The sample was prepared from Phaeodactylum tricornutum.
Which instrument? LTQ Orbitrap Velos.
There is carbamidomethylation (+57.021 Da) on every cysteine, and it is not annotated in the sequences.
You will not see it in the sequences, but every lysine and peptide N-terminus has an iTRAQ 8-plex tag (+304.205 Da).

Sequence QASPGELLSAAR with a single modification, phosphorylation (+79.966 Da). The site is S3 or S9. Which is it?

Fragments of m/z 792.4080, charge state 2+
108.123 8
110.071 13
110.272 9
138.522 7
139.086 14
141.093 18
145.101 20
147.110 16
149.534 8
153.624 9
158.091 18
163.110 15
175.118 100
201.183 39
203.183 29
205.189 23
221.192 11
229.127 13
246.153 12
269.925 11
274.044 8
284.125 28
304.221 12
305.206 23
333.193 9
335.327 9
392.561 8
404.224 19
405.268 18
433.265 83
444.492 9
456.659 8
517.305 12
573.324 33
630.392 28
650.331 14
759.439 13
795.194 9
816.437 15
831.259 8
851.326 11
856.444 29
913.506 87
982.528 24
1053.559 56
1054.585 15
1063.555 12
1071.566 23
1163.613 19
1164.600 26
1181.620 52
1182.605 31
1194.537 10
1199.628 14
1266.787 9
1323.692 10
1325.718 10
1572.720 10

For y4 at 404.224, y6 at 630.392 and y9 at 913.506, S3 gives a match and placement on S9 gives none. Localized to S3: QAS(ph)PGELLSAAR.

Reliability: confident
Fragment annotation:
* 175.12 = y1
* 246.15 = y2
* 404.22 = y4
* 517.31 = y5
* 630.39 = y6
* 759.44 = y7
* 816.44 = y8
* 913.51 = y9
* 433.27 = b1
* 158.09 = y1-NH3
* 229.13 = y2-NH3
* 982.53 = y10-H3PO4
* 1053.56 = y11-H3PO4
* 573.32 = b3-H3PO4
* 856.44 = b6-H3PO4
* 405.27 = a1
* 284.13 = internal PGE
* 305.21 = cleaved tag